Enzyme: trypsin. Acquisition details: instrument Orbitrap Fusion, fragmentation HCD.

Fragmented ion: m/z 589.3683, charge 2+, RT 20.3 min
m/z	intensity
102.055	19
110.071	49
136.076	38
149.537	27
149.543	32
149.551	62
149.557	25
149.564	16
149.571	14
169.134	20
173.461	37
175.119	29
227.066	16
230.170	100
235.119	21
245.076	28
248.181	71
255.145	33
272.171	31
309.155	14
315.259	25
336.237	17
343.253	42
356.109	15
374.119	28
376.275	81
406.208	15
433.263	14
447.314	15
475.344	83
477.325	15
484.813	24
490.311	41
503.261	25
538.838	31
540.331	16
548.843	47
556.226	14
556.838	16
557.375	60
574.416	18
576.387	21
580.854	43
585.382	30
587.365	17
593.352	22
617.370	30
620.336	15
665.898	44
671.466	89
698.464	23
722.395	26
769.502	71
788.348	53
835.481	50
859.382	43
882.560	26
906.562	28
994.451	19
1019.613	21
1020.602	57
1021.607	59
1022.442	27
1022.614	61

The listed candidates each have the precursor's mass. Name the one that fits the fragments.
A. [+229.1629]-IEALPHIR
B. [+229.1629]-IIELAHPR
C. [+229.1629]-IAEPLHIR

[+229.1629]-IIELAHPR, option B.

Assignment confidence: confident
Assignments: whole tag at 230.170, b5+ at 769.502, y7+ at 835.481, immonium H at 110.071, parent-NH3++ at 580.854, b1+ at 343.253, y2-NH3+ at 255.145, y2+ at 272.171, b3+ at 585.382, y1+ at 175.119, b6+ at 906.562, y6+ at 722.395, a1+ at 315.259, b4+ at 698.464, y5+ at 593.352, immonium E at 102.055